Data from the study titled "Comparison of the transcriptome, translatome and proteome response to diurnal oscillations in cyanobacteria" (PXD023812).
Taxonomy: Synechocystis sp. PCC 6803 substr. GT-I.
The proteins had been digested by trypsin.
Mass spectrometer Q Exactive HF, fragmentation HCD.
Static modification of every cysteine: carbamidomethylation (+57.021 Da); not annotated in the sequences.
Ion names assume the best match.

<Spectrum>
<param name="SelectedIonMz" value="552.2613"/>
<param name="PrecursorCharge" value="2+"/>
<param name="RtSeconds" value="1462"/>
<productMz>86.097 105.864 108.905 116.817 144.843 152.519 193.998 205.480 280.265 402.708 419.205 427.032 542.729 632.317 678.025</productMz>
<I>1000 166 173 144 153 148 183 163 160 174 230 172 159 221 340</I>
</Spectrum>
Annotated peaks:
mz,ion
86.097,immonium L/I
419.205,y3
632.317,y5
Interpretation: LDNEVNPM(+15.99)R - good, 90%
Modifications: oxidation on M8 | Molecular formula: C44H74N14O17S | Calculated monoisotopic mass: 1102.5077 Da | Intensity explained: 40% | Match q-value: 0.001 | From protein: Glutamine synthetase (glnA, P77961) | Species: Synechocystis sp. | Observed mass: 1102.508 Da